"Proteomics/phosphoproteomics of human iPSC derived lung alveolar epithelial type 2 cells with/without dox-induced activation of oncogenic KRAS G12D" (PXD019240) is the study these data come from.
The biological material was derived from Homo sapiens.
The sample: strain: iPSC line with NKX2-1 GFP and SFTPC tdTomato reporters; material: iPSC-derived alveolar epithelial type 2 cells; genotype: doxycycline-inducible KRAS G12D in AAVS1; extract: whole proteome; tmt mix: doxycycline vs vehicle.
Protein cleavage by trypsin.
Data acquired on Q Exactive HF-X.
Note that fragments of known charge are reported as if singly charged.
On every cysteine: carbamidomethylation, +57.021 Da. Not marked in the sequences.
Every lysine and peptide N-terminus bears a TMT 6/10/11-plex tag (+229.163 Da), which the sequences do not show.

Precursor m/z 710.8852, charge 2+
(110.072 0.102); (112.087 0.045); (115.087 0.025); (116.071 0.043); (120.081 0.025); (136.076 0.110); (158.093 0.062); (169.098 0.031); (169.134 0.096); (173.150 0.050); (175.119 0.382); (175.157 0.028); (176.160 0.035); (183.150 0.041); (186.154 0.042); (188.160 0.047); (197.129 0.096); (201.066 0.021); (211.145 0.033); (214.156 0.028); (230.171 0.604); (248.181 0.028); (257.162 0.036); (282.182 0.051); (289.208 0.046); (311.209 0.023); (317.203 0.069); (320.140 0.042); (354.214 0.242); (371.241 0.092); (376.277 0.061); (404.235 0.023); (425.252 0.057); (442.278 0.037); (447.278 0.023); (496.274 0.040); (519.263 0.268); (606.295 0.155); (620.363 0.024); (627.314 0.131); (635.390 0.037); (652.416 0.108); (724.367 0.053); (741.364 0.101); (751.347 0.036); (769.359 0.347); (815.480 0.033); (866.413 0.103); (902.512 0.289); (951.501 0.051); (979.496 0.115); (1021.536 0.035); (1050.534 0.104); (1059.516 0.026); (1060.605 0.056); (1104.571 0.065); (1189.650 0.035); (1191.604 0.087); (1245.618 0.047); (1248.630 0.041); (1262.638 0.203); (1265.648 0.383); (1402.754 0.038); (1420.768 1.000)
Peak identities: y1 = 175.12; y3 = 371.24; y4 = 442.28; y6 = 652.42; y7 = 815.48; y8 = 902.51; y10 = 1104.57; b1 = 317.20; b2 = 404.24; b3 = 519.26; b4 = 606.30; b5 = 769.36; b6 = 866.41; b7 = 979.50; b8 = 1050.53; y1-NH3 = 158.09; y2-NH3 = 257.16; y3-NH3 = 354.21; y4-NH3 = 425.25; y6-NH3 = 635.39; b5-H2O = 751.35; a1 = 289.21; a5 = 741.36; a7 = 951.50; precursor = 1420.77; int AP = 169.10; int PV-CO = 169.13; int PL-CO = 183.15; int PV = 197.13; int PL = 211.15; int PLA = 282.18; immonium R-NH3 = 112.09; immonium Y = 136.08; cleaved tag = 230.17
ID: SSDSYPLAPVR (secure)
PTMs: only the fixed ones; Monoisotopic mass: 1419.7561 Da; Precursor error: -0.2 ppm; Cleavages seen: 9 of 10; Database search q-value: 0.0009; Source protein: Rho GTPase-activating protein 29 (ARHGAP29, Q52LW3); Position in protein: 1143-1153; Organism: Homo sapiens; Measured neutral mass: 1419.756 Da; Stretches of unproven order: P9-V10